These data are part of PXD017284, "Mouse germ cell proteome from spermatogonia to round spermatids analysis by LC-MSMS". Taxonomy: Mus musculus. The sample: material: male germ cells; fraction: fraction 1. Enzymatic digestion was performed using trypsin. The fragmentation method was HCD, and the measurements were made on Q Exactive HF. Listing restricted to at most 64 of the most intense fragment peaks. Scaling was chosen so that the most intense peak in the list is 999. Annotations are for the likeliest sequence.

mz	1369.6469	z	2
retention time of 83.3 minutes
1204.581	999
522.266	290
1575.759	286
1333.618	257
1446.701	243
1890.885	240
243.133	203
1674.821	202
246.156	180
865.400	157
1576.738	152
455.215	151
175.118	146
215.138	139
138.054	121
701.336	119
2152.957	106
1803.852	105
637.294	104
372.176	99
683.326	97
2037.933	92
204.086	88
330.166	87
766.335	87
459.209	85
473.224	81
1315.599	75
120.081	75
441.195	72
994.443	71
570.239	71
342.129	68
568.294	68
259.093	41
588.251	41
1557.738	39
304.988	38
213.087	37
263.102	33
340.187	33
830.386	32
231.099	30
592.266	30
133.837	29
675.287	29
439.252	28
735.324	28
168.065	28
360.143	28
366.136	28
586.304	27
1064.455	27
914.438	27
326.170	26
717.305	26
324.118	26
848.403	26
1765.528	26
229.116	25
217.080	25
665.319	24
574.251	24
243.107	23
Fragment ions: 120.08 (immonium F) | 175.12 (y1+) | 213.09 (internal ET-H2O) | 215.14 (a2+) | 217.08 (internal SE) | 229.12 (internal LD) | 231.10 (internal ET) | 243.13 (b2+) | 246.16 (y2+) | 259.09 (internal EE) | 263.10 (internal DF) | 330.17 (internal TLD) | 340.19 (internal LEP) | 372.18 (b3+) | 439.25 (internal PIEV) | 455.22 (b4-H2O+) | 459.21 (internal ETLD) | 473.22 (b4+) | 522.27 (y4+) | 568.29 (b5-H2O+) | 586.30 (b5+) | 637.29 (y5+) | 683.33 (b6-H2O+) | 701.34 (b6+) | 766.34 (y6+) | 830.39 (b7-H2O+) | 848.40 (b7+) | 865.40 (y7+) | 994.44 (y8+) | 1204.58 (y10+) | 1315.60 (y11-H2O+) | 1333.62 (y11+) | 1446.70 (y12+) | 1557.74 (y13-H2O+) | 1575.76 (y13+) | 1674.82 (y14+) | 1803.85 (y15+) | 1890.89 (y16+) | 2037.93 (y17+) | 2152.96 (y18+)
Peptide call: LEETLDFSEVELEPIEVEDFEAR 99%
Mods: none
Monoisotopic mass: 2737.2858 Da
Mass error: -2.4 ppm
Intensity explained: 83%
Bonds covered: 19 of 22
From protein: E3 ubiquitin-protein ligase AMFR (Amfr, Q9R049)
Measured neutral mass: 2737.279 Da
Order not shown by the fragments: L1-E2, P14-I15, F20-E21